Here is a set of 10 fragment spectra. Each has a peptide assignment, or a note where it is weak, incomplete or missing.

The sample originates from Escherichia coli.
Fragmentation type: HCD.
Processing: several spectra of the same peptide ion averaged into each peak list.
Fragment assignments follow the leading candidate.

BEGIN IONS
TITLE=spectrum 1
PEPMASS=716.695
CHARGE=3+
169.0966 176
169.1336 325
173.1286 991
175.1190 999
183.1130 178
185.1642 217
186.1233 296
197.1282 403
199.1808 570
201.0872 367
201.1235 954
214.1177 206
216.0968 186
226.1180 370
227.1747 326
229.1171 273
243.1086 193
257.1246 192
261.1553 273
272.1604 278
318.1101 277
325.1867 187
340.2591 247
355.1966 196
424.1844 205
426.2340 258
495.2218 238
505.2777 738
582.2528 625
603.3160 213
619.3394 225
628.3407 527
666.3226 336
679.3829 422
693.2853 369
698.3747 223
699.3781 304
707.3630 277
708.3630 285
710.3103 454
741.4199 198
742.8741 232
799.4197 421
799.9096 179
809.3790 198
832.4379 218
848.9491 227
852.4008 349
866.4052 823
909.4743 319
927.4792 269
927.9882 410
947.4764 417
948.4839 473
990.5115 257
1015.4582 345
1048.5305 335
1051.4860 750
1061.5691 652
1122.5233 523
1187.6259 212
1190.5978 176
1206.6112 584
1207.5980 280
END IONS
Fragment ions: 173.13 a2; 183.11 b2-H2O; 201.12 b2; 214.12 internal GGV; 243.11 internal GQG; 257.12 internal AGQ; 272.16 b3; 355.20 b4-H2O; 424.18 y3; 426.23 b5-H2O; 495.22 y4; 582.25 y5; 693.29 y6-NH3; 710.31 y6; 809.38 y7; 866.41 y8; 909.47 b12-H2O; 927.48 b12; 1051.49 y10; 1122.52 y11
First choice: SLATAAGAVAGGVAGQGVQSAMNK(+31.99) (0.90)

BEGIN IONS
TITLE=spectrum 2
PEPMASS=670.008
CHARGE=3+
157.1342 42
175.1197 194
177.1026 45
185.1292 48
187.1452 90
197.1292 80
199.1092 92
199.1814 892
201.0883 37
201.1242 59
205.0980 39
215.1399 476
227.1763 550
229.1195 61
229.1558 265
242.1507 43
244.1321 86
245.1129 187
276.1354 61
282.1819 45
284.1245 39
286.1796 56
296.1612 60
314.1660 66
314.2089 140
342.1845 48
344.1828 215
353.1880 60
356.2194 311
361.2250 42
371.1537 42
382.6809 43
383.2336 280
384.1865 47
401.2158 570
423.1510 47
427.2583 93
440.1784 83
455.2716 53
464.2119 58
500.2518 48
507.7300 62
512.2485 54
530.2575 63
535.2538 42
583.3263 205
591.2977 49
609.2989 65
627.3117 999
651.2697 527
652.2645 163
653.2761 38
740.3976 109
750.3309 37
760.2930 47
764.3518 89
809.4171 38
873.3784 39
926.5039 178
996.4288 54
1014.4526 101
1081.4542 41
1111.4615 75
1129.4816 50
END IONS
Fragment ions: 157.13 internal LA-CO; 175.12 y1; 177.10 internal GF-CO; 185.13 internal LA; 199.18 a2; 205.10 internal GF; 227.18 b2; 242.15 internal LAG; 276.14 internal AGF; 356.22 b3; 384.19 y3-NH3; 401.22 y3; 427.26 internal LELA; 512.25 y4-H2O; 530.26 y4; 609.30 y5-H2O; 627.31 y5; 740.40 y6
First choice: ILELAGFLD(+45.99)SYIPEPER (0.90)

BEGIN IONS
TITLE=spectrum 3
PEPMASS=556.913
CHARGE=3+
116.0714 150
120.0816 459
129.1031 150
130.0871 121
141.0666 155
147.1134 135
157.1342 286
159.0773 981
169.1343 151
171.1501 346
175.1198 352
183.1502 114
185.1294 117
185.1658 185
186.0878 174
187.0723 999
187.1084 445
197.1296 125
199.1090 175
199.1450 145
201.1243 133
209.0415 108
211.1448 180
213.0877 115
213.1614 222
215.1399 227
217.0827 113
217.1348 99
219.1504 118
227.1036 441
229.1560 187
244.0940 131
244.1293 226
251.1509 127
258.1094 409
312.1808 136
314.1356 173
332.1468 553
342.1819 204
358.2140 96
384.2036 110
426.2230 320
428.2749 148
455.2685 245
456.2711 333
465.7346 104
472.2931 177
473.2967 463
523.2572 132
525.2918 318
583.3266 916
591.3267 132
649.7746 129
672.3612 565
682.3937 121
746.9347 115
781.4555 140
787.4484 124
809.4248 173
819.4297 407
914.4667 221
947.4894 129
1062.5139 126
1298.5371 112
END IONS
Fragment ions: 120.08 imm(F); 159.08 a2; 175.12 y1; 187.07 b2; 258.11 b3; 312.18 y2; 426.22 y3; 465.73 y7-NH3^2; 525.29 y4; 649.77 y10^2; 672.36 y5; 819.43 y6; 947.49 y7; 1062.51 y8; 1298.54 y10
First choice: DAALSC(+45.99)DQFFVNHR (0.99)

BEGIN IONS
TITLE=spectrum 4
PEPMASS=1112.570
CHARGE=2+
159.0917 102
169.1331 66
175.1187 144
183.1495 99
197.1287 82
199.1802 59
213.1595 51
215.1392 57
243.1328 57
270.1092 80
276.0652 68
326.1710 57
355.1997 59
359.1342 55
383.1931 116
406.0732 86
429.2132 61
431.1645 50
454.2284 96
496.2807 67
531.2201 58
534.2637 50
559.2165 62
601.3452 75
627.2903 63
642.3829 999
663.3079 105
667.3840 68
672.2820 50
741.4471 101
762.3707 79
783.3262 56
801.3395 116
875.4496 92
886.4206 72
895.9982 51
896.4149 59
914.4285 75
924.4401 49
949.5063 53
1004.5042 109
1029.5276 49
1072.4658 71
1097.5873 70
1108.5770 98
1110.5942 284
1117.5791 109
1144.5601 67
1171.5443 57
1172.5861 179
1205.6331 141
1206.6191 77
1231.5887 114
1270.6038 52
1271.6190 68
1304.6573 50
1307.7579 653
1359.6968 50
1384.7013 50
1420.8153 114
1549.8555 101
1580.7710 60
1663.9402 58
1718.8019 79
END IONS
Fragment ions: 159.09 imm(W); 270.11 internal PGD; 326.17 internal PID; 383.19 internal PGDI; 454.23 internal PIDQ; 642.38 y6; 741.45 y7; 1097.59 y10; 1307.76 y12; 1420.82 y13; 1549.86 y14; 1663.94 y15-NH3; 1718.80 b16-H2O
First choice: GENGWMEIPIDQLVPGDIIK (0.90)

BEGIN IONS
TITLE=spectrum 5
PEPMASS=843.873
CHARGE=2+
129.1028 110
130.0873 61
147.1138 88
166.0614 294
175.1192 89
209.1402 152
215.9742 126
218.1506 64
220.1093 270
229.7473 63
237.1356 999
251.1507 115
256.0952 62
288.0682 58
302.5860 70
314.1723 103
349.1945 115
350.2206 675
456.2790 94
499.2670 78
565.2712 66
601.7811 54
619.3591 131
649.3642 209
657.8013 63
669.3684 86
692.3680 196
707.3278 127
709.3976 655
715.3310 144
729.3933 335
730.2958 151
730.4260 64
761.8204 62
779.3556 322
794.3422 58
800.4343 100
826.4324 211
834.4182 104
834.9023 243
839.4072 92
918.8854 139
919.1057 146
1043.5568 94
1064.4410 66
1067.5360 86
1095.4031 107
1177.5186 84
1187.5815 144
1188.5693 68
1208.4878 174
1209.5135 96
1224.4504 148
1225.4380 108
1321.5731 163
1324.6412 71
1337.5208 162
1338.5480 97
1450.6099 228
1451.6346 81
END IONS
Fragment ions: 129.10 y1-H2O; 130.09 y1-NH3; 147.11 y1; 209.14 a2; 218.15 y2; 237.14 b2; 349.19 y3; 350.22 b3; 715.33 y6; 761.82 b11-H2O^2; 794.34 y11^2; 1224.45 y8; 1225.44 y8+i; 1337.52 y9; 1338.55 b9; 1450.61 y10; 1451.63 y10+i
First choice: VHLITC(+305.07)HNDMAK (0.99)

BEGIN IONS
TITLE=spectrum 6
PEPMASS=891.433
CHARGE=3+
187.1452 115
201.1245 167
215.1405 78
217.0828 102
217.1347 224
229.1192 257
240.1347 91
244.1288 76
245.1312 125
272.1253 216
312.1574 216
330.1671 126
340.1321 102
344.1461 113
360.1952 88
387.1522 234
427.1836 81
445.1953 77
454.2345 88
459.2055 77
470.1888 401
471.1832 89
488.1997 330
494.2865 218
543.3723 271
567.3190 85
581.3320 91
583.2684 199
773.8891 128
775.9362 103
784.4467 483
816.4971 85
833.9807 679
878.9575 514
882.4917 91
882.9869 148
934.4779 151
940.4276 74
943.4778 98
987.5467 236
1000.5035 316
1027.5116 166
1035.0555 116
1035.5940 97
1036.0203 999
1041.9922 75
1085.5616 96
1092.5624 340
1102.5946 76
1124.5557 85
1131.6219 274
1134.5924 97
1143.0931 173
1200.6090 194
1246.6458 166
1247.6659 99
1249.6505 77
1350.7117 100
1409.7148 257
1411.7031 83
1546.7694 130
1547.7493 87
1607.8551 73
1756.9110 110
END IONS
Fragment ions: 201.12 a2; 229.12 b2; 312.16 internal ESI-H2O; 330.17 internal ESI; 445.20 internal D(+43.99)TIA; 454.23 internal NEPL; 773.89 y12^2; 816.50 y7; 878.96 y14^2; 934.48 y15-H2O^2; 943.48 y15^2; 1000.50 y16^2; 1027.51 y17-NH3^2; 1036.02 y17^2; 1092.56 y18^2; 1131.62 y9; 1143.09 y19^2; 1246.65 y10; 1247.67 y10+i; 1409.71 y11; 1546.77 y12; 1547.75 y12+i; 1756.91 y14
First choice: DLD(+43.99)TIANEPLHYDWEALRESIK (0.99)

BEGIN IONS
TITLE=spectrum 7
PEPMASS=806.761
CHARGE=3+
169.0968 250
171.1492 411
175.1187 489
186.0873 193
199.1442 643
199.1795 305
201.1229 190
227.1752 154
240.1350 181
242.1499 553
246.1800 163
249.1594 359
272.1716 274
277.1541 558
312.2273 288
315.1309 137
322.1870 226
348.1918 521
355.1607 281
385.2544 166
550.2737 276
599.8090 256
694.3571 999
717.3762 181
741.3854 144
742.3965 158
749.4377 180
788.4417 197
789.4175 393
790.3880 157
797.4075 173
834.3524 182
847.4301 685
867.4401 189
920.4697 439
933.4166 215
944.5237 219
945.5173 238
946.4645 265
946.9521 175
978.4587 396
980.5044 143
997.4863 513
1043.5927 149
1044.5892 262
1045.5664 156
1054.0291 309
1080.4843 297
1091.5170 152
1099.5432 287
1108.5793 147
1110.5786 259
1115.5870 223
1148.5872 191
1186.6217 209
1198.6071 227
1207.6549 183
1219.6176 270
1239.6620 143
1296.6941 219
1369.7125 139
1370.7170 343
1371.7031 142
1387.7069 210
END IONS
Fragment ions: 171.15 a2; 175.12 y1; 199.14 b2; 242.15 internal GLA; 312.23 b3; 717.38 y14^2; 749.44 y7; 790.39 y15-NH3^2; 847.43 y16^2; 920.47 b18^2; 997.49 y19^2; 1054.03 y20^2; 1110.58 y21^2; 1239.66 y12; 1296.69 y13
First choice: VVILGQDPYHGPGQAHGLAFSVR (0.90)

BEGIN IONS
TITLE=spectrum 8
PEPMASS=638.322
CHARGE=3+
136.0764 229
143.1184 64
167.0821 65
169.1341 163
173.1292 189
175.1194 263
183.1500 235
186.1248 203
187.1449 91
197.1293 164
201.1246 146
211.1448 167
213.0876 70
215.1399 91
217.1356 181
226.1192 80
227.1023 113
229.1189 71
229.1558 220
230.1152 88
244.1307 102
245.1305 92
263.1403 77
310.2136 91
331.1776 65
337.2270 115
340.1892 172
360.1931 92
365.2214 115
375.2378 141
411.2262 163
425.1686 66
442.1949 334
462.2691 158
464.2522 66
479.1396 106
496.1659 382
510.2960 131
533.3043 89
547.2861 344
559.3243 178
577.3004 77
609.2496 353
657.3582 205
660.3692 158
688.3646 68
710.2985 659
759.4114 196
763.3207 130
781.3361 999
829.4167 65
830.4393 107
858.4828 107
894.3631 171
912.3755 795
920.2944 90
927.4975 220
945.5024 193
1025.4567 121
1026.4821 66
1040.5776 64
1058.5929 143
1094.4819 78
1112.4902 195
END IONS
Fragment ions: 136.08 imm(Y); 175.12 y1; 186.12 b2; 331.18 b3-H2O; 464.25 b9-H2O^2; 559.32 b5; 660.37 a6; 688.36 b6; 759.41 b7; 858.48 b8; 927.50 b9-H2O; 945.50 b9; 1040.58 b10-H2O; 1058.59 b10
First choice: GKYPLEAVSIMATIC(+31.99)ER (0.70); else GKYPLEAVSIM(+31.99)ATICER (0.30)

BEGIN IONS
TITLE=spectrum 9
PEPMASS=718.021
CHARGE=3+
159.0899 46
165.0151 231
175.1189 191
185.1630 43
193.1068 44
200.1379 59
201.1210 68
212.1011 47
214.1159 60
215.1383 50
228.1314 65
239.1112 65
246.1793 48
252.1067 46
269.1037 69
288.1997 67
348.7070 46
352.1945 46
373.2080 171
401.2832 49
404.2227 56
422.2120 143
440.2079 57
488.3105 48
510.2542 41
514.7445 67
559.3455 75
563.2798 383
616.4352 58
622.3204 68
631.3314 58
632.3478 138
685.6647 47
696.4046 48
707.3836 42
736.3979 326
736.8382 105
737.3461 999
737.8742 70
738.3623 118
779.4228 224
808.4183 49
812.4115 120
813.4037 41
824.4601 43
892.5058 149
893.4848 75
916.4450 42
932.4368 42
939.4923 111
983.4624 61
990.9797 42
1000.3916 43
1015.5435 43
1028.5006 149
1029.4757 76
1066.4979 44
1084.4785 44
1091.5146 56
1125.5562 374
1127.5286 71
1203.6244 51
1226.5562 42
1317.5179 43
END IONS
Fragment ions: 175.12 y1; 252.11 b2; 288.20 y2; 401.28 y3; 422.21 b4; 514.74 y9^2; 563.28 y10^2; 631.33 y5; 632.35 b6; 779.42 b7; 892.51 b8; 1028.50 y9; 1125.56 y10; 1203.62 b11-H2O
First choice: HNVAPIFIC(+31.99)PPNADDDLLR (0.99)

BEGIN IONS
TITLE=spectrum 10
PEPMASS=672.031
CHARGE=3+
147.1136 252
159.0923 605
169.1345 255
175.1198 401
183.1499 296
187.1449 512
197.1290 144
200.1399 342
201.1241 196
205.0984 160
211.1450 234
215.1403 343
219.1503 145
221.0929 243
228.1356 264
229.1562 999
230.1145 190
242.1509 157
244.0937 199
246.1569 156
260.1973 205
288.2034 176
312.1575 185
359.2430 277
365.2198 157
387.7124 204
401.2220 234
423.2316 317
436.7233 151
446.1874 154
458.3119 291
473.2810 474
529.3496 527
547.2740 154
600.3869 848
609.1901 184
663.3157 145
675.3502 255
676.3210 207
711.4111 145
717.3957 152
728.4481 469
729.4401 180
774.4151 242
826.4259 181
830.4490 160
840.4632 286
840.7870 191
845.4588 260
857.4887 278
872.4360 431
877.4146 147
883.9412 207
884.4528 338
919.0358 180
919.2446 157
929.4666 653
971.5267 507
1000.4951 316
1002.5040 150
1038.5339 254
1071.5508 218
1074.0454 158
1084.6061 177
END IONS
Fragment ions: 159.09 imm(W); 175.12 y1; 187.14 a2; 197.13 b2-H2O; 215.14 b2; 242.15 internal AAV; 246.16 y2; 359.24 y3; 401.22 b3; 458.31 y4; 529.35 y5; 600.39 y6; 711.41 y7-NH3; 728.45 y7; 729.44 y7+i; 840.46 y8-NH3; 857.49 y8; 971.53 y9; 1084.61 y10
First choice: TLWMQ(+0.98)LGVINEQAAVLAR (0.99)